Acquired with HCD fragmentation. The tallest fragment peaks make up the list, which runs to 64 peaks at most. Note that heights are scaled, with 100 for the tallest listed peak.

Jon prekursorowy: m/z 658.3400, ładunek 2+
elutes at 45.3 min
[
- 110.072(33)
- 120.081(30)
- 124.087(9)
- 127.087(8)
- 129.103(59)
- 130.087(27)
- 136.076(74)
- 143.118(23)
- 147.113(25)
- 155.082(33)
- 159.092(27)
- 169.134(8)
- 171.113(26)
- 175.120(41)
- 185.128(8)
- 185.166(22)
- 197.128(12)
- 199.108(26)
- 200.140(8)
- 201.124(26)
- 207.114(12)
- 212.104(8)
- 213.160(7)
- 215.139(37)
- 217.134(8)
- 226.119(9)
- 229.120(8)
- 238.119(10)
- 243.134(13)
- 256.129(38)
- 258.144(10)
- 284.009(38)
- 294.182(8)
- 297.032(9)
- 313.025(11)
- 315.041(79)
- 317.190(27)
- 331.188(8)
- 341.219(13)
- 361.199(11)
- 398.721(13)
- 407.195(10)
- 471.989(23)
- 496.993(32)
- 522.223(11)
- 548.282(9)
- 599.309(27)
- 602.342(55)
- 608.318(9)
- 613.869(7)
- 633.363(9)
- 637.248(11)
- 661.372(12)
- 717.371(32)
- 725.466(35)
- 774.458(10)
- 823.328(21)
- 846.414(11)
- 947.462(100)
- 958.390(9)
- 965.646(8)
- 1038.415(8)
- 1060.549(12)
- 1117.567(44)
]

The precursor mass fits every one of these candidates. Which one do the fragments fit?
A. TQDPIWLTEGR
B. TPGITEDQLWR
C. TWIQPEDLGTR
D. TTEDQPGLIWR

TPGITEDQLWR, labeled B.

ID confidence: confident, 99%
Peaks accounted for: {"W immonium": 159.092, "a2": 171.113, "y1": 175.120, "b2": 199.108, "b3-H2O": 238.119, "b3": 256.129, "y2": 361.199, "b6": 599.309, "y4": 602.342, "y5": 717.371, "y6": 846.414, "y7": 947.462, "y8": 1060.549, "y9": 1117.567}